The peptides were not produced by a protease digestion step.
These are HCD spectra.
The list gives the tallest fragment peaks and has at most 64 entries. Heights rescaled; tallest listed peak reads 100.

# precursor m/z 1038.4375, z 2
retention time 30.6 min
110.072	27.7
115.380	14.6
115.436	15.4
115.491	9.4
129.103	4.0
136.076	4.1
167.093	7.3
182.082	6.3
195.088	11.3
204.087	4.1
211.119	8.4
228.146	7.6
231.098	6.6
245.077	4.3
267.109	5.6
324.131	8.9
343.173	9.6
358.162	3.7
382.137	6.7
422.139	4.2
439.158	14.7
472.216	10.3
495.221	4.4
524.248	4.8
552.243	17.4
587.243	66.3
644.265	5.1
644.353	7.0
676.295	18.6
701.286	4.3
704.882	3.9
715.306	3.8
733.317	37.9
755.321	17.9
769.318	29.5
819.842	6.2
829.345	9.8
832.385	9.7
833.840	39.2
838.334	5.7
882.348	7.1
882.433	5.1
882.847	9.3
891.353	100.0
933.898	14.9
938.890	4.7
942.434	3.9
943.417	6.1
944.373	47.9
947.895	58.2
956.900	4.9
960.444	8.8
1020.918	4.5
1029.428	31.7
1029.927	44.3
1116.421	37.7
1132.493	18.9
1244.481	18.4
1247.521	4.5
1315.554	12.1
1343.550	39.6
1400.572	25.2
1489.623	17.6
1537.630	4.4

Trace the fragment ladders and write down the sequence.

Neutral mass 2074.860 Da (precursor m/z 1038.4375, 2+).

y series, C-terminal end first, starting from the mass of water plus a proton (19.018):
y1 182.082: +163.064 = Y
y(n) 676.295: +494.213 = a stretch that the mass alone does not identify
y(n) 733.317: +57.022 = G
y(n) 832.385: +99.068 = V
y(n) 960.444: +128.059 = Q
y(n) 1132.493: +172.049 = a gap (could be D + G, in either order)
y(n) 1247.521: +115.028 = D
y(n) 1489.623: +242.102 = a gap (could be N + Q, in either order)
Interval from the last y ion to the full peptide (MH+): 586.24 = a stretch that the mass alone does not identify

In the b series, reading runs from the N-terminus and begins at a proton (1.007):
b2 228.146: +227.139 = a gap (could be A + R, or L/I + N, or Q + V, in either order)
b3 343.173: +115.027 = D
b4 472.216: +129.043 = E
b5 587.243: +115.027 = D
b6 644.265: +57.022 = G
b7 701.286: +57.021 = G
b8 829.345: +128.059 = Q
b9 944.373: +115.028 = D
b11 1116.421: +172.048 = a gap (could be D + G, in either order)
b12 1244.481: +128.060 = Q
b13 1343.550: +99.069 = V
b14 1400.572: +57.022 = G
b15 1537.630: +137.058 = H

The complement of y 182.082 lies 357.16 from b 1537.630: a stretch that the mass alone does not identify

These singly charged ions give only part of the sequence: <gap 227.139>DEDGGQD<gap 172.048>QVGH<gap 357.16>Y.

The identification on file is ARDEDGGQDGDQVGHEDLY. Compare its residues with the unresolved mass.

AR weighs 227.138, for the gap of 227.139.
GD weighs 172.048, for the gap of 172.048.
EDL weighs 357.154, for the gap of 357.16.
Peptide mass: 2074.846 Da (calculated).

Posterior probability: 99%
Annotation: [(110.072, "immonium H"), (136.076, "immonium Y"), (167.093, "int GH-CO"), (182.082, "y1"), (195.088, "int GH"), (211.119, "b2-NH3"), (228.146, "b2"), (245.077, "int DE"), (267.109, "int HE"), (324.131, "int GHE"), (343.173, "b3"), (358.162, "int EDL"), (382.137, "int HED"), (439.158, "int GHED"), (472.216, "b4"), (495.221, "int HEDL"), (587.243, "b5"), (644.265, "b6"), (676.295, "y5"), (701.286, "b7"), (715.306, "y6-H2O"), (733.317, "y6"), (769.318, "b15++"), (829.345, "b8"), (832.385, "y7"), (833.840, "b16++"), (882.348, "b17-H2O++"), (882.847, "b17-NH3++"), (891.353, "b17++"), (938.890, "b18-H2O++"), (942.434, "y8-H2O"), (943.417, "y8-NH3"), (944.373, "b9"), (947.895, "b18++"), (960.444, "y8"), (1029.428, "p-H2O++"), (1029.927, "p-NH3++"), (1116.421, "b11"), (1132.493, "y10"), (1244.481, "b12"), (1247.521, "y11"), (1315.554, "a13"), (1343.550, "b13"), (1400.572, "b14"), (1489.623, "y14"), (1537.630, "b15")]